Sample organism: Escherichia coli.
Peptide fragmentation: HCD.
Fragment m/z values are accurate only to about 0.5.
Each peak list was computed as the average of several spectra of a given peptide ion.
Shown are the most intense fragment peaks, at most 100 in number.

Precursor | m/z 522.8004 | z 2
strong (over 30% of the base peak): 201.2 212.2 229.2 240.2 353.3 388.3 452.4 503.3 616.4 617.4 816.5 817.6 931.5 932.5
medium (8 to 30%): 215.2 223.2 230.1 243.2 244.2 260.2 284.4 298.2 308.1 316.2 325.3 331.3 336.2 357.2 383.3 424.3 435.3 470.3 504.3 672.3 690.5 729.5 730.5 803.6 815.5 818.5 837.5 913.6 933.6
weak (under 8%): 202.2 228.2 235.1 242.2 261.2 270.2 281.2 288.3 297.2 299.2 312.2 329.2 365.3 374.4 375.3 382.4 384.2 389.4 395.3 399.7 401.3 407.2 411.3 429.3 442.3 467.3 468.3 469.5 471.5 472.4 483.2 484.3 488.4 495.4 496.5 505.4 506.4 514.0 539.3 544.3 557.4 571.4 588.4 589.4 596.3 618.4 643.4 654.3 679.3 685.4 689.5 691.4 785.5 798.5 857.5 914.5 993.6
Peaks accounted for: 816.5 (y8); 616.4 (y6); 817.6 (y8 13C); 931.5 (y9); 229.2 (b2); 201.2 (a2); 932.5 (y9 13C); 388.3 (y4); 503.3 (y5); 212.2 (b2-NH3); 617.4 (y6 13C); 260.2 (y2); 316.2 (b3); 298.2 (b3-H2O); 729.5 (y7); 913.6 (y9-H2O); 504.3 (y5 13C); 331.3 (y3); 730.5 (y7 13C); 243.2 (y2-NH3 or y5-H2O 2+); 401.3 (a4); 429.3 (b4); 389.4 (y4 13C); 411.3 (b4-H2O); 785.5 (b8); 288.3 (a3); 798.5 (y8-H2O)
Top candidate: LN[+0.9840]SLLDGALK
Match confidence: almost certain, 99%
Could also be: -
Molecular formula: C46H81N11O16; Share of listed intensity explained: 48%; Cleavages seen: 8 of 9; Taxon: Escherichia coli; Stretches of unproven order: L9-K10